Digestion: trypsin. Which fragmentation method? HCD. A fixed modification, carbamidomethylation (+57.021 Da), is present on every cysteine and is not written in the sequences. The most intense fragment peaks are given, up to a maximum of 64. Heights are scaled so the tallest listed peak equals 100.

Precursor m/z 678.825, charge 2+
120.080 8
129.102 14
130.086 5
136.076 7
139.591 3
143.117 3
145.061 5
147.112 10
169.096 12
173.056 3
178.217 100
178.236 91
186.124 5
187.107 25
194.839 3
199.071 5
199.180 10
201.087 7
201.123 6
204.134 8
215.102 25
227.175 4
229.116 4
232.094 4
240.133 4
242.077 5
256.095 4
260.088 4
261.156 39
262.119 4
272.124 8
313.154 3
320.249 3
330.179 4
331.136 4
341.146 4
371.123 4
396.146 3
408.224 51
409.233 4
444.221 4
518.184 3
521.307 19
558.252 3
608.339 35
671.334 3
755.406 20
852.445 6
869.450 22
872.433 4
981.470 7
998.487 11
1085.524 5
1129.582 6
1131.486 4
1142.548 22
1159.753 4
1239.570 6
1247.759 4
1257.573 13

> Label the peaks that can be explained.
immonium F: 120.080
y1-H2O+: 129.102
y1-NH3+: 130.086
int. GS: 145.061
y1+: 147.112
int. DG: 173.056
y2-H2O+: 186.124
a2+: 187.107
int. SL: 201.123
y2+: 204.134
b2+: 215.102
int. DGS-H2O: 242.077
int. DGS: 260.088
y3+: 261.156
int. NF: 262.119
b3+: 272.124
b4-H2O+: 341.146
y4+: 408.224
y5+: 521.307
y6+: 608.339
y7+: 755.406
y8+: 869.450
y9-NH3+: 981.470
y9+: 998.487
y10+: 1085.524
y11+: 1142.548
y12-H2O+: 1239.570
y12+: 1257.573

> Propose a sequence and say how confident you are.
VDGSENFSLFGGK (high)